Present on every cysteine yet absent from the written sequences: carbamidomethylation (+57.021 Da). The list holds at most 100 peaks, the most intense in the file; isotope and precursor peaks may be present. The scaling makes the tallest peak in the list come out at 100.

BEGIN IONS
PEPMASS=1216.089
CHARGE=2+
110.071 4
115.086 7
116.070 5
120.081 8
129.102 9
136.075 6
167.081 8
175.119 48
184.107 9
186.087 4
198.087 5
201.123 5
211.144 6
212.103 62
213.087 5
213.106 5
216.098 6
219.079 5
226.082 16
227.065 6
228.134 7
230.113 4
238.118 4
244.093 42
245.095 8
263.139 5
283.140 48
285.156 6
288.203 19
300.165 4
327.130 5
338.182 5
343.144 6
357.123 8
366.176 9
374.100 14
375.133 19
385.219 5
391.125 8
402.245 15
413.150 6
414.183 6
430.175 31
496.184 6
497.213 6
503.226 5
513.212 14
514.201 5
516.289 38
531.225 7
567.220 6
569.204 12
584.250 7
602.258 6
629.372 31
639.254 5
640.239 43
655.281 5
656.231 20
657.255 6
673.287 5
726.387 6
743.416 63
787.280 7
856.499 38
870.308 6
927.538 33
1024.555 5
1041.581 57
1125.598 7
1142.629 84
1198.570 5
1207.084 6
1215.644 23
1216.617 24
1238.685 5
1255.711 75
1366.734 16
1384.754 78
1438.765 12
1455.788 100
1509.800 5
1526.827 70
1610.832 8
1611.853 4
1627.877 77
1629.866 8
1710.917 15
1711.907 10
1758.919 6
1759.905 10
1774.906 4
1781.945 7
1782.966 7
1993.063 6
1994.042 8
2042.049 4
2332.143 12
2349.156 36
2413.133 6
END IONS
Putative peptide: QDMPNAM(+15.99)TAAELTNALNLNNLR (0.99)
PTMs: oxidation on M7
Chemical formula: C99H167N31O36S2
Share of listed intensity explained: 77%
Bonds covered: 18 of 21
Protein match: ADP-ribosylation factor (LOC118271968, A0A2H1VE15)
Protein positions: 128-149
Protein's organism: Spodoptera frugiperda
Neutral mass: 2430.163 Da
Stretches of unproven order: Q1-D2, P4-A6
Fragment ions: 175.119 = y1+, 184.107 = int. PN-CO, 186.087 = int. NA, 212.103 = int. PN, 213.106 = int. PN isotope, 216.098 = a2+, 219.079 = int. AM(+15.99), 226.082 = b2-H2O+, 227.065 = b2-NH3+, 228.134 = int. LN, 244.093 = b2+, 245.095 = b2+ isotope, 283.140 = int. PNA, 288.203 = y2+, 343.144 = int. MPN, 357.123 = b3-H2O+, 375.133 = b3+, 385.219 = y3-NH3+, 402.245 = y3+, 414.183 = int. MPNA, 430.175 = int. PNAM(+15.99), 516.289 = y4+, 531.225 = int. PNAM(+15.99)T, 569.204 = b5-NH3+, 602.258 = int. PNAM(+15.99)TA, 629.372 = y5+, 639.254 = b6-H2O+, 640.239 = b6-NH3+, 726.387 = y6-NH3+, 743.416 = y6+, 787.280 = b7-NH3+, 856.499 = y7+, 927.538 = y8+, 1024.555 = y9-NH3+, 1041.581 = y9+, 1125.598 = y10-NH3+, 1142.629 = y10+, 1207.084 = precursor-H2O++, 1238.685 = y11-NH3+, 1255.711 = y11+, 1366.734 = y12-H2O+, 1384.754 = y12+, 1438.765 = y13-NH3+, 1455.788 = y13+, 1509.800 = y14-NH3+, 1526.827 = y14+, 1627.877 = y15+, 1710.917 = y16-CH4SO+, 1711.907 = y16-CH4SO+ isotope, 1774.906 = y16+, 1781.945 = y17-CH4SO+

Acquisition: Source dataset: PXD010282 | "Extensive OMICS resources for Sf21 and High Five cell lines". Organisms in this study: Spodoptera frugiperda and Trichoplusia ni. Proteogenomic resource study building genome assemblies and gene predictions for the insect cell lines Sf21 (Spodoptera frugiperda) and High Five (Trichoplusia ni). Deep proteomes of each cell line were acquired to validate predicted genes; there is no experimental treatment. Digestion protease: trypsin. Multiply charged fragments may be listed at their singly charged m/z, since the data were charge-deconvoluted.